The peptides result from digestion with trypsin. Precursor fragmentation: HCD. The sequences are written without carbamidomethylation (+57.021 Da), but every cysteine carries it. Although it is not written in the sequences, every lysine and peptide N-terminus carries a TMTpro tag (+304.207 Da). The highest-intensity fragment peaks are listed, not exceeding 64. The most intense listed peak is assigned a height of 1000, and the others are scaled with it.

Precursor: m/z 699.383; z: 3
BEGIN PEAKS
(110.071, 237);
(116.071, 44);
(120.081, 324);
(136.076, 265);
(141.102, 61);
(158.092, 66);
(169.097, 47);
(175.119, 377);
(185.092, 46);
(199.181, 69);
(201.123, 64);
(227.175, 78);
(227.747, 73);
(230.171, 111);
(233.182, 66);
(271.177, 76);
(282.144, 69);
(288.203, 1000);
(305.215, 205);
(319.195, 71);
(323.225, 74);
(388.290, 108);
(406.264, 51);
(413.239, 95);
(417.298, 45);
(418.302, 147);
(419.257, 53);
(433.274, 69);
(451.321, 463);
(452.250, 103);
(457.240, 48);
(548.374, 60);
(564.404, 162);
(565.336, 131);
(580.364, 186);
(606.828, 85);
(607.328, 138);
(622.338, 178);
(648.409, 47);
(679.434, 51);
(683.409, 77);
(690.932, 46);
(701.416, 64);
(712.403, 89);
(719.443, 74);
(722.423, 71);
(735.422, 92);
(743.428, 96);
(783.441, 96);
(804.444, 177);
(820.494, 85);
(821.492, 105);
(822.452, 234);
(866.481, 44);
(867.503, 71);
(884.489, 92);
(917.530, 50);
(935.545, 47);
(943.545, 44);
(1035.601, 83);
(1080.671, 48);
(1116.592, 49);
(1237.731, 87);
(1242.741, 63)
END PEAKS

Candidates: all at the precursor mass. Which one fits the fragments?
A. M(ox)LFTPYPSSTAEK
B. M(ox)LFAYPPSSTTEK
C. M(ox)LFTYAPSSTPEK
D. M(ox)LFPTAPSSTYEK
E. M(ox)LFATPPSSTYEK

E, namely M(ox)LFATPPSSTYEK.

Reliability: 99%
Fragment matches:
| m/z | ion |
|---|---|
| 120.081 | F immonium |
| 136.076 | Y immonium |
| 282.144 | internal PPS |
| 305.215 | cleaved tag |
| 451.321 | y1 |
| 452.250 | b1 |
| 565.336 | b2 |
| 580.364 | y2 |
| 606.828 | y8^2 |
| 648.409 | b3-CH4SO |
| 712.403 | b3 |
| 719.443 | b4-CH4SO |
| 743.428 | y3 |
| 783.441 | b4 |
| 820.494 | b5-CH4SO |
| 866.481 | b5-H2O |
| 884.489 | b5 |